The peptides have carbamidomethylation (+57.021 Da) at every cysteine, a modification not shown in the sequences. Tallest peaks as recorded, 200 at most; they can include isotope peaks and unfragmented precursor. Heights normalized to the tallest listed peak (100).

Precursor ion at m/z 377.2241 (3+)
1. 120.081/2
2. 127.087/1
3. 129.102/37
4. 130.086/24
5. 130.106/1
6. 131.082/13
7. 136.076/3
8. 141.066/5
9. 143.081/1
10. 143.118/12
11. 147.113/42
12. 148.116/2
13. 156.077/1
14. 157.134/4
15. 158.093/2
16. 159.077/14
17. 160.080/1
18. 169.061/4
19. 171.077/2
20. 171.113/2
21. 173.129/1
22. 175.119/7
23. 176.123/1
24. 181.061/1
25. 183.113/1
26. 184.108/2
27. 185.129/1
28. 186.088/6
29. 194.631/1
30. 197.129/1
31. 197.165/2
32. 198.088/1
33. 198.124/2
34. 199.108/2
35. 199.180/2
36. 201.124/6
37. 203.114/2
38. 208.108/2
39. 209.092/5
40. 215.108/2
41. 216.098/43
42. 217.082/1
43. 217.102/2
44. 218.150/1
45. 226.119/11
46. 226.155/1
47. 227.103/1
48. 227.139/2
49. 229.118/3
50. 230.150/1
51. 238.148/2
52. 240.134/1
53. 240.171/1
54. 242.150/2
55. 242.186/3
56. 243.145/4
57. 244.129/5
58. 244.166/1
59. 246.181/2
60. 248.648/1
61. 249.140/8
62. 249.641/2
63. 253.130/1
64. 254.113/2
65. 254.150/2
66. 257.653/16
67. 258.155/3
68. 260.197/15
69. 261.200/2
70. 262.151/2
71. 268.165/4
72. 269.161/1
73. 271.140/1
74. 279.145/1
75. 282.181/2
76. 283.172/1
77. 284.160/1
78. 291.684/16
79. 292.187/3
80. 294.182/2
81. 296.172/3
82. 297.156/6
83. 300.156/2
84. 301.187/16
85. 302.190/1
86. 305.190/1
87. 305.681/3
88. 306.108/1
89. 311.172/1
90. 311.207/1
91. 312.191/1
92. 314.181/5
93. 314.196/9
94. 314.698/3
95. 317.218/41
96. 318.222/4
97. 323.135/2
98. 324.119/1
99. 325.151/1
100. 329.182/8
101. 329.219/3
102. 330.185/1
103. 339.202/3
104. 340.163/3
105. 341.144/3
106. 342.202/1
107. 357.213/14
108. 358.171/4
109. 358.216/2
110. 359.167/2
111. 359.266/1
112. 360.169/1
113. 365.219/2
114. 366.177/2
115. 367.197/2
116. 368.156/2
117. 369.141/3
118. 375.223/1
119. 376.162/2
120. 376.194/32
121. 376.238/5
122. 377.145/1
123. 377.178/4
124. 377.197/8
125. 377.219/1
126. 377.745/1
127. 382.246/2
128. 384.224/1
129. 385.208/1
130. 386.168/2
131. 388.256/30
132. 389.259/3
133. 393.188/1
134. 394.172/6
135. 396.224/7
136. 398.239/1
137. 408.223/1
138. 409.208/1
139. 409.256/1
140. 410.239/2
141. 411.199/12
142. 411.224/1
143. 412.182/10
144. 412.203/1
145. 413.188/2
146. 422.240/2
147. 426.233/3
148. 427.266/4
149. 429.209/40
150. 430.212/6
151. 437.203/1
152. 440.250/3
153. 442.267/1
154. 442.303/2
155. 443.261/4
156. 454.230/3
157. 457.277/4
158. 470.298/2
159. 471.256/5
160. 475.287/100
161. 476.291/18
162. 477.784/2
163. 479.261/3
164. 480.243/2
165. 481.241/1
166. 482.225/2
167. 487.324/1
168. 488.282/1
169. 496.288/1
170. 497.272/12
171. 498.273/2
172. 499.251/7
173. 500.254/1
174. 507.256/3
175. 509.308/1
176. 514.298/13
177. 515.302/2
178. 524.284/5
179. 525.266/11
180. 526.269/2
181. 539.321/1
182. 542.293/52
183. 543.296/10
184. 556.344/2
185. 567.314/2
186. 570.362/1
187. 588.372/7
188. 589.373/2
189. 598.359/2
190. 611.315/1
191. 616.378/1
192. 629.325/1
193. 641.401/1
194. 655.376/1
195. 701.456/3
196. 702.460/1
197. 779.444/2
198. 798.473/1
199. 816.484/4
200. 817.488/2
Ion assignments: 475.29 y5, 542.29 b5, 216.10 int. SAG, 147.11 y1, 317.22 y3, 429.21 b4, 129.10 y1-H2O, 388.26 y4, 130.09 y1-NH3, 476.29 y5+i, 260.20 y2, 159.08 int. SA, 357.21 int. KDL, 514.30 a5, 131.08 int. SA-CO, 143.12 int. GL-CO, 411.20 b4-H2O, 525.27 b5-NH3, 543.30 b5+i, 412.18 b4-NH3, 329.18 int. ISAG, 588.37 y6, 297.16 b3-NH3, 201.12 int. IS, 186.09 b2, 430.21 b4+i, 244.13 int. KD, 471.26 int. NKDL, 314.18 b3, 141.07 int. SA-H2O, 524.28 b5-H2O, 816.48 y8, 318.22 y3+i, 243.15 int. NK, 358.17 int. NKD, 457.28 y5-H2O, 169.06 b2-NH3, 296.17 b3-H2O, 389.26 y4+i, 701.46 y7, 229.12 int. DL, 242.19 y2-H2O, 215.11 b4²⁺, 817.49 y8+i, 171.11 int. GL, 158.09 a2, 526.27 b5-NH3+i, 217.10 int. SAG+i, 515.30 a5+i, 242.15 int. AGL, 470.30 int. KDLI, 148.12 y1+i, 413.19 b4-NH3+i, 238.15 y5²⁺, 261.20 y2+i, 358.22 int. KDL+i, 589.37 y6+i, 130.11 y1-H2O+i, 412.20 b4-H2O+i, 183.11 int. IS-H2O, 330.19 int. ISAG+i, 570.36 y6-H2O, 198.09 int. SAG-H2O, 194.63 y4²⁺, 655.38 b6, 702.46 y7+i, 173.13 int. IS-CO, 160.08 int. SA+i, 798.47 y8-H2O, 342.20 int. DLI
Proposed peptides:
* ANKDLISAGLK (prob. 99%)
Mods: none | Formula: C49H88N14O16 | Theoretical neutral mass: 1128.6503 Da | Precursor error: +0.2 ppm | Matched intensity: 66% | Bonds covered: 9 of 10 | Measured neutral mass: 1128.650 Da | Order not shown by the fragments: A1-N2

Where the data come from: Origin (species): Homo sapiens. The protease here was trypsin. The method of fragmentation was HCD.